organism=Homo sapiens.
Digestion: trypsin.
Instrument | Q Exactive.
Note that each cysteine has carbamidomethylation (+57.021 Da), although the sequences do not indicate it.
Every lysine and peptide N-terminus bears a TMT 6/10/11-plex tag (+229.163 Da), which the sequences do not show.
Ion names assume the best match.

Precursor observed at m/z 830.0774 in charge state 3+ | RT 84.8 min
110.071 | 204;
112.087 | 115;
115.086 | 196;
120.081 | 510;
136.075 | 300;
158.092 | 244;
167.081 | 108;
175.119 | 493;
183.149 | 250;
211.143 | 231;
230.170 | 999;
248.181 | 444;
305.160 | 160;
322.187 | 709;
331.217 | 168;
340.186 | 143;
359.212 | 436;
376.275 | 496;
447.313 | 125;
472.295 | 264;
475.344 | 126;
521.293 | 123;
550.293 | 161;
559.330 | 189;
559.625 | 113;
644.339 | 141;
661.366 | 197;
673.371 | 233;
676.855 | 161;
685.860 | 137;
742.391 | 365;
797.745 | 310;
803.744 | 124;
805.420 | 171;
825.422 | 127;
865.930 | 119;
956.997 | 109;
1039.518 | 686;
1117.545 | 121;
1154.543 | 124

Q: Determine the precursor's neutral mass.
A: The m/z less the proton mass (1.00728), all multiplied by 3, is 2487.210 Da.

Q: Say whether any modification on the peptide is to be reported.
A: Yes, record phosphorylation on S5.

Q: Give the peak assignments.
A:
112.087 → immonium R-NH3
120.081 → immonium F
158.092 → y1-NH3
175.119 → y1
183.149 → PL-CO internal
211.143 → PL internal
230.170 → cleaved tag
305.160 → y2-NH3
322.187 → y2
331.217 → a1
340.186 → PLE internal
359.212 → b1
472.295 → b2
559.330 → b3
644.339 → y5-NH3
661.366 → y5
673.371 → b4
742.391 → b5-H3PO4
805.420 → y7
1039.518 → y9

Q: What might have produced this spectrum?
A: ELSNS(ph)PLRENSFGSPLEFR [99%]

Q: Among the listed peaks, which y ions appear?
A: y1, y2, y5, y7 and y9.

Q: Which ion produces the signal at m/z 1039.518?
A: The peak at m/z 1039.518 is y9: the last 9 residues (SFGSPLEFR), charge 1+.

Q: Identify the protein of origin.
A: Serine/arginine repetitive matrix protein 2 (SRRM2, Q9UQ35), residues 1316 to 1334.

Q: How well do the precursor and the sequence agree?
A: That is an error of +4.2 ppm, since the calculated m/z is 830.0739.